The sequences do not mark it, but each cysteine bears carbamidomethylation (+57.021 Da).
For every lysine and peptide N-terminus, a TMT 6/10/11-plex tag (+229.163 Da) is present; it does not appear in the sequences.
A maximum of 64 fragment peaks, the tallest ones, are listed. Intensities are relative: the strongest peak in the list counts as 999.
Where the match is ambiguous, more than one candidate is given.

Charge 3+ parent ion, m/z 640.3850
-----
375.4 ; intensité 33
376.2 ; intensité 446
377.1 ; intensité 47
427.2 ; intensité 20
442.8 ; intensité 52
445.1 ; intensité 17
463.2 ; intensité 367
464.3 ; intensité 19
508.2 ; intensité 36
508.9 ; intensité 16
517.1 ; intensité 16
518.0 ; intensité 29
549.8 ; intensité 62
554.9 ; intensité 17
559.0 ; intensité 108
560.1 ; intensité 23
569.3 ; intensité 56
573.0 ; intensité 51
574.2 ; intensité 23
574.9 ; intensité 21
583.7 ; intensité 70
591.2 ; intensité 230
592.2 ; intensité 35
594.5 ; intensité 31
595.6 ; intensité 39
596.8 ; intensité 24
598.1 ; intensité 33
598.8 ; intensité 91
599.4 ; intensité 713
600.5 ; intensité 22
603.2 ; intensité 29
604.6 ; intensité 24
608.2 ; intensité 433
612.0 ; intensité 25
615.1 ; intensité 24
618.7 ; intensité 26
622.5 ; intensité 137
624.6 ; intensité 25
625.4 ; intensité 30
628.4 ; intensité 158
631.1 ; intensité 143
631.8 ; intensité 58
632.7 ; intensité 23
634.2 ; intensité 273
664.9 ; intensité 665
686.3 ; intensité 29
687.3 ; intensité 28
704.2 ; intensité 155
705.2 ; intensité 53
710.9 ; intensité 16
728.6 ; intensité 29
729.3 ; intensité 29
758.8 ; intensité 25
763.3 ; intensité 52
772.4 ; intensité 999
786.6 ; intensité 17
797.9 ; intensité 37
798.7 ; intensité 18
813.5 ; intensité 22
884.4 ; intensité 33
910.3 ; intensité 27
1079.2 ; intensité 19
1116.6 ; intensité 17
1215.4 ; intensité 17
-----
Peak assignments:
m/z 376.2: y(1)
m/z 463.2: y(2)
m/z 591.2: y(3)
m/z 704.2: y(4)
m/z 631.1: y(9)^2
m/z 884.4: b(7)
m/z 442.8: b(7)^2
m/z 508.2: b(8)^2
m/z 1116.6: b(9)
m/z 559.0: b(9)^2
m/z 608.2: b(10)^2
m/z 664.9: b(11)^2
m/z 772.4: b(13)^2
m/z 686.3: y(4)-18
m/z 622.5: y(9)-18^2
m/z 599.4: b(10)-18^2
m/z 634.2: precursor-18^3
m/z 377.1: y(1) M+1
m/z 464.3: y(2) M+1
m/z 592.2: y(3) M+1
m/z 705.2: y(4) M+1
Candidates:
1) GNVASLIMTVLQSK, very strong, 99%
Calculated mass: 1918.1327 Da
From protein: Plexin-A4 (Plxna4, Q80UG2)
Residues: 1383-1396
Neutral mass: 1918.133 Da
Order not fixed by the main ion series: G1-S5

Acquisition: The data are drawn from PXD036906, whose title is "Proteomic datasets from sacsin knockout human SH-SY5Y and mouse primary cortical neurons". The sample under study is from Mus musculus. Digestion of the proteins employed trypsin. Dissociation method: CID. Fragment masses are of low resolution, good to about 0.5 m/z.